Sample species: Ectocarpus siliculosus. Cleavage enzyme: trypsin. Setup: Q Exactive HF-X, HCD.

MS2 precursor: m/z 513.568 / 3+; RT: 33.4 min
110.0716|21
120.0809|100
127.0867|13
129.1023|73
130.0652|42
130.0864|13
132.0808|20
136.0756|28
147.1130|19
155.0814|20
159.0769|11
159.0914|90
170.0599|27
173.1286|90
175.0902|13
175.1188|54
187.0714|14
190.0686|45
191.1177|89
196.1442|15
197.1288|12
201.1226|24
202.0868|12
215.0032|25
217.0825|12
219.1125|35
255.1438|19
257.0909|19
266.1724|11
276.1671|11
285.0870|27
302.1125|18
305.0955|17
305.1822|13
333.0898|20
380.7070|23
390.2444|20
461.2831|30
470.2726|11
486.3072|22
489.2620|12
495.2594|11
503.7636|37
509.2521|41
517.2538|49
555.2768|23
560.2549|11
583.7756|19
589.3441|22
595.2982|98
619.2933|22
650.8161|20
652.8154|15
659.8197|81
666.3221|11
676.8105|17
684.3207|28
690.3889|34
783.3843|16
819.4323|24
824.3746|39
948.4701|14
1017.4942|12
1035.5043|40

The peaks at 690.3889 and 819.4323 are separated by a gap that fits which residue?
A gap of 129.0434 fits glutamate (E), residue mass 129.0426.

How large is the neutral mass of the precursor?
1537.682 Da, from (m/z − 1.00728) × 3.

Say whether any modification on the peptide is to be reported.
No reportable modification.

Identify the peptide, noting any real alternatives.
WDAMSEETQASKR
Reliability: 99%

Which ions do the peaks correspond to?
[(159.0914, "W immonium"), (175.1188, "y1"), (302.1125, "b2"), (390.2444, "y3"), (461.2831, "y4"), (509.2521, "y9-H2O²⁺"), (583.7756, "y10²⁺"), (589.3441, "y5"), (619.2933, "y11²⁺"), (676.8105, "y12²⁺"), (690.3889, "y6"), (819.4323, "y7"), (948.4701, "y8"), (1017.4942, "y9-H2O"), (1035.5043, "y9")]

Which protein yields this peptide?
Light harvesting complex protein (LHCP48, D8LNK6), residues 165 to 177 (other genes whose proteins hold it: 14).